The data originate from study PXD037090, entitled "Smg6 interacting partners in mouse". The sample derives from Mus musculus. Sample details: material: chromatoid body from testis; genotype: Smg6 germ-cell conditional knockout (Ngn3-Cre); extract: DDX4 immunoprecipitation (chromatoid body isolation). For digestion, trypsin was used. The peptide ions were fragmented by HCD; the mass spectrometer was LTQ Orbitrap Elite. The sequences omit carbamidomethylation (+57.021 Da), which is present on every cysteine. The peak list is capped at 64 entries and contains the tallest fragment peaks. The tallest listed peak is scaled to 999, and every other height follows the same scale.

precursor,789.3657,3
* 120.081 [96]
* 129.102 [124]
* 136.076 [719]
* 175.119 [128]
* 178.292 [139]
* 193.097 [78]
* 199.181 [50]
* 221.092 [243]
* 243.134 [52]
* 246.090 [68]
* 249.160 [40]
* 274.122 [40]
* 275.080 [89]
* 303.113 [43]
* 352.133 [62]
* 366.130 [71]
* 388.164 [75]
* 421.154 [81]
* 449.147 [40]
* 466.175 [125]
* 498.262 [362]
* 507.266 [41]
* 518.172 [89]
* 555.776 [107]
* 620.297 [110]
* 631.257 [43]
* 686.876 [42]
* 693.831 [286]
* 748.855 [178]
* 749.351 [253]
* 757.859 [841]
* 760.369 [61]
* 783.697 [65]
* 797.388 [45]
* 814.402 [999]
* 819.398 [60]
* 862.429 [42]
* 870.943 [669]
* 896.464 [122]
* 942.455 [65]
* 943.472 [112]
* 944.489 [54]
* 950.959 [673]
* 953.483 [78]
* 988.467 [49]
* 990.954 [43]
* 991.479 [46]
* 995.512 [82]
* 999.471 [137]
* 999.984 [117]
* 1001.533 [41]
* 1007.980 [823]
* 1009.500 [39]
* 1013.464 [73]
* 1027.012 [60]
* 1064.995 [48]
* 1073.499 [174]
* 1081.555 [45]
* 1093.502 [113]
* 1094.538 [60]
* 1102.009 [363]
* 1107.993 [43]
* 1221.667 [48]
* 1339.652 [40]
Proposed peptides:
* YGMNCLIQFEDFANRNAFR - 99%
PTMs: only the fixed ones | Calculated monoisotopic mass: 2365.0732 Da | Intensity explained: 78% | Protein's organism: Mus musculus | Stretches of unproven order: F12-R15, N16-F18
Assigned peaks:
| m/z | ion |
|---|---|
| 814.402 | y13++ |
| 757.859 | y12++ |
| 1007.980 | y16++ |
| 136.076 | Imm-Y |
| 950.959 | y15++ |
| 870.943 | y14++ |
| 1102.009 | y18++ |
| 498.262 | y8++ |
| 693.831 | y11++ |
| 749.351 | y12-NH3++ |
| 221.092 | b2+ |
| 748.855 | y12-H2O++ |
| 1073.499 | y17++ |
| 999.471 | y16-NH3++ |
| 175.119 | y1+ |
| 466.175 | b4+ |
| 620.297 | y10++ |
| 555.776 | y9++ |
| 120.081 | Imm-F |
| 275.080 | int NC |
| 995.512 | y8+ |
| 193.097 | a2+ |
| 388.164 | int NCL |
| 246.090 | int MN |
| 352.133 | b3+ |
| 1064.995 | y17-NH3++ |
| 303.113 | int GMN |
| 862.429 | y14-NH3++ |
| 507.266 | y4+ |
| 274.122 | int CL |
| 449.147 | b4-NH3+ |